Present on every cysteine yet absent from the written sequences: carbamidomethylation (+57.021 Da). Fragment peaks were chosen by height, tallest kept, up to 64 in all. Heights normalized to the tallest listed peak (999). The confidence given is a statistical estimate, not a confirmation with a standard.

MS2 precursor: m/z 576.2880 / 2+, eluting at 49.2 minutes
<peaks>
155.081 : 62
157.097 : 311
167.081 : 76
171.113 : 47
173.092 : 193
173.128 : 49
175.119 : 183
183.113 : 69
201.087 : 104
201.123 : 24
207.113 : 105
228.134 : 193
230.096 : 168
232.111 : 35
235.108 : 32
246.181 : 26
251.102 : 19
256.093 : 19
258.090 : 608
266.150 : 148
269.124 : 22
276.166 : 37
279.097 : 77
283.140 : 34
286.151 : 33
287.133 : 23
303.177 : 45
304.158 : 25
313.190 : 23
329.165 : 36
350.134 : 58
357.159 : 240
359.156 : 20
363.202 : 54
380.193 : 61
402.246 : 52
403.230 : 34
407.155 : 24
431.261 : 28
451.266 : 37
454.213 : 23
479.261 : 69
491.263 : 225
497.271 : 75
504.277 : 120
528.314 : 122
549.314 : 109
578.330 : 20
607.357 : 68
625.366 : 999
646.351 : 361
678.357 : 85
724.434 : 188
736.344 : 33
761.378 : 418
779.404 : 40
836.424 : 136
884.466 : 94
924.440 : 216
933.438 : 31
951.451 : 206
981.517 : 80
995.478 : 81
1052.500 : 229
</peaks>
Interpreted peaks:
| m/z | ion |
|---|---|
| 157.097 | b(2) |
| 175.119 | y(1) |
| 228.134 | b(3) |
| 286.151 | y(2)-H2O |
| 287.133 | y(2)-NH3 |
| 304.158 | y(2) |
| 350.134 | int AYD |
| 359.156 | int DAAT |
| 403.230 | y(3) |
| 407.155 | int GAYD |
| 454.213 | y(8)-NH3^2 |
| 504.277 | y(4) |
| 646.351 | y(6) |
| 761.378 | y(7) |
| 924.440 | y(8) |
| 995.478 | y(9) |
| 1052.500 | y(10) |
Peptide call: VGAYDAATVER (prob. 0.99)
Mods: none
Molecular formula: C49H78N14O18
Error: -0.4 ppm
Species: Ruegeria pomeroyi
Looks chimeric with: AVPCVPPGQVK, charge 2, m/z 576.31; its peaks: b(2) 171.113, y(2) 246.181, y(4) 431.261, y(5) 528.314, y(6) 625.366, y(7) 724.434, y(8) 884.466, y(9) 981.517

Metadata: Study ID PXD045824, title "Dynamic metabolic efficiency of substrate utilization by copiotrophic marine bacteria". Species listed for the study: Alteromonas macleodii and Ruegeria pomeroyi DSS-3. Experimental condition: strain: DSS-3; material: cells; medium: glucose + acetate. Proteins were proteolysed with trypsin. The spectra were recorded on Orbitrap Fusion.